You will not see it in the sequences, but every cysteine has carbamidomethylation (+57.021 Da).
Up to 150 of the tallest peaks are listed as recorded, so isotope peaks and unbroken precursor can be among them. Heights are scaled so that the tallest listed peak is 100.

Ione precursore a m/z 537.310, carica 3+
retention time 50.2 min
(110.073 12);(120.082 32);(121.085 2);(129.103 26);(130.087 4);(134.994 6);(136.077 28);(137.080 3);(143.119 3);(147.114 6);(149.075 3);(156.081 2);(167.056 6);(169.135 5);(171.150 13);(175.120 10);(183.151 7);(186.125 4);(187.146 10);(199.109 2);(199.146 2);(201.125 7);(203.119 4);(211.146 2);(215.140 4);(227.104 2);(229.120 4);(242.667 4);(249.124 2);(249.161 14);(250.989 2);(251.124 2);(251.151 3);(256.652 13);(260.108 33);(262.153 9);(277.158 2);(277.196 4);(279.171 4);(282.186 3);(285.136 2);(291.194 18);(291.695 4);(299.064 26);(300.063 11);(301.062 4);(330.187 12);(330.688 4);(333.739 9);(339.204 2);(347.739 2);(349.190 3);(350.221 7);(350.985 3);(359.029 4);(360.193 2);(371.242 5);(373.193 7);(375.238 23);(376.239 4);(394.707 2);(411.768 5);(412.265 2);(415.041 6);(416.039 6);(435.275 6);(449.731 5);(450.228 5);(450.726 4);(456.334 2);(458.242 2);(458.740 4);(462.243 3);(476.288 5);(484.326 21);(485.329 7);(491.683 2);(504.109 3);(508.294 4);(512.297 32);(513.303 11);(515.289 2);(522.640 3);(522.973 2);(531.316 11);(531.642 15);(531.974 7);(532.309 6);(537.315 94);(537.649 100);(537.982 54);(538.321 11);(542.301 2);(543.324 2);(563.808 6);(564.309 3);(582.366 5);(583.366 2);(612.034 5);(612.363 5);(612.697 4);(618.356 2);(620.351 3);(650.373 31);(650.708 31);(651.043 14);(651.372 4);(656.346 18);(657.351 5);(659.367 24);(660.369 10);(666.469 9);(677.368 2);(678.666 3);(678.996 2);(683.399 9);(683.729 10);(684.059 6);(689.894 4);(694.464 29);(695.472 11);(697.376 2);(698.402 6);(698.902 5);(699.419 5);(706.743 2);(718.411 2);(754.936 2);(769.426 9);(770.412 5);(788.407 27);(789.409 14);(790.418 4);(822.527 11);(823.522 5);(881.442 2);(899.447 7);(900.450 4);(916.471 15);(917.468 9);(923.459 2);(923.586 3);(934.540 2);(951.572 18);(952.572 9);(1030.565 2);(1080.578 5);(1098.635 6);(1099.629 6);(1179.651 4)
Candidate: (+43.01)-AKKLPIQEFHLSR
Probability correct: 90%
Explained intensity: 61%; Bond coverage: 10 of 12; Precursor neutral mass: 1608.908 Da; Residues whose order the peaks leave open: A1-K3
Fragment ions:
537.65 precursor+++ isotope
537.32 precursor+++
537.98 precursor+++ 2nd isotope
512.30 y4+
120.08 F immonium
694.46 b6+
788.41 y6+
659.37 y5+
375.24 y3+
484.33 b4+
951.57 b8+
291.19 b5++
531.64 precursor-NH3+++
916.47 y7+
789.41 y6+ isotope
256.65 y4++
330.19 y5++
110.07 H immonium
822.53 b7+
513.30 y4+ isotope
695.47 b6+ isotope
538.32 precursor+++ 3rd isotope
531.32 precursor-H2O+++
175.12 y1+
660.37 y5+ isotope
917.47 y7+ isotope
666.47 a6+
952.57 b8+ isotope
262.15 y2+
485.33 b4+ isotope
899.45 y7-NH3+
531.97 precursor-NH3+++ isotope
201.13 int(LS)
183.15 int(LP-CO)
563.81 y9++
1099.63 b9+ isotope
532.31 precursor-NH3+++ 2nd isotope
1098.64 b9+
371.24 b3+
411.77 b7++
450.23 y7-NH3++
476.29 b8++
449.73 y7-H2O++
450.73 y7-NH3++ isotope
790.42 y6+ 2nd isotope
242.67 b4++
458.74 y7++
291.70 b5++ isotope
900.45 y7-NH3+ isotope
186.13 b3++
330.69 y5++ isotope
376.24 y3+ isotope
251.15 int(HL)
620.35 y10++
564.31 y9++ isotope
282.19 b5-H2O++
618.36 b10++
285.14 int(FH)
339.20 int(PIQ)
121.09 F immonium isotope
456.33 a4+
211.15 int(LP)
934.54 b8-NH3+
718.41 b12++
394.71 y6++
347.74 b6++

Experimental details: Sample origin: Homo sapiens. Which fragmentation method? HCD.